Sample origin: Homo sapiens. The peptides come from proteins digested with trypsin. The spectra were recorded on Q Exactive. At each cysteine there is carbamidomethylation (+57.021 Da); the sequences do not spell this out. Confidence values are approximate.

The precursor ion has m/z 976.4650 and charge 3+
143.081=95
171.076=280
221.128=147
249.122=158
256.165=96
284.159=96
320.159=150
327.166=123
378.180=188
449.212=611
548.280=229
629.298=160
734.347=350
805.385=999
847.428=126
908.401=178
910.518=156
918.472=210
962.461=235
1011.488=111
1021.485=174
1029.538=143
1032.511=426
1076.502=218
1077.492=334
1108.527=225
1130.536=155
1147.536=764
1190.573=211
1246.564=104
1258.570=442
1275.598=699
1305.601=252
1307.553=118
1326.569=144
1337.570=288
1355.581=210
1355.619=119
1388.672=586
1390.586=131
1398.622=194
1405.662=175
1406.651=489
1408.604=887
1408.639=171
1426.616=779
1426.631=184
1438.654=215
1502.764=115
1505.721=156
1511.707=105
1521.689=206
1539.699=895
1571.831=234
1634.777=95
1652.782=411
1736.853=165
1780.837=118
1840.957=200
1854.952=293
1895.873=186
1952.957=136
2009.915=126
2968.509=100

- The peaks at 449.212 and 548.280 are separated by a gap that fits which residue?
  The interval measures 99.068 and matches valine (V), residue mass 99.068.

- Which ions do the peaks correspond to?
    805.39 y(8)
  1539.70 b(15)
  1408.60 b(14)-H2O
  1426.62 b(14)
  1147.54 y(11)
  1275.60 y(12)
  449.21 y(4)
  1388.67 y(13)
  1258.57 y(12)-NH3
  1032.51 y(10)
  1652.78 b(16)
  734.35 y(7)
  1337.57 b(13)-H2O
  548.28 y(5)
  1108.53 b(11)
  918.47 y(9)
  1355.58 b(13)
  1521.69 b(15)-H2O
  1398.62 a(14)
  378.18 y(3)
  1895.87 b(18)
  908.40 b(9)
  1021.49 b(10)
  629.30 y(12)-H2O(2+)
  2009.92 b(19)
  327.17 b(4)
  1355.62 b(26)(2+)
  1780.84 b(17)
  1511.71 a(15)
  1634.78 b(16)-H2O

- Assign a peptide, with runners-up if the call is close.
  TPGAVNACHLSCSALLQDNIADAVACAK 99%

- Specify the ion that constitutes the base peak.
  m/z 805.385, ion y(8), the last 8 residues (ADAVACAK), charge 1+.

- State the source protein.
  Lysozyme C (LYZ, P61626), residues 88 to 115.

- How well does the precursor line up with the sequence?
  -0.1 ppm, based on a calculated m/z of 976.4651.

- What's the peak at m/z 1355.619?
  The identity of the m/z 1355.619 peak is b(26)(2+): the first 26 residues (TPGAVNACHLSCSALLQDNIADAVAC), charge 2+.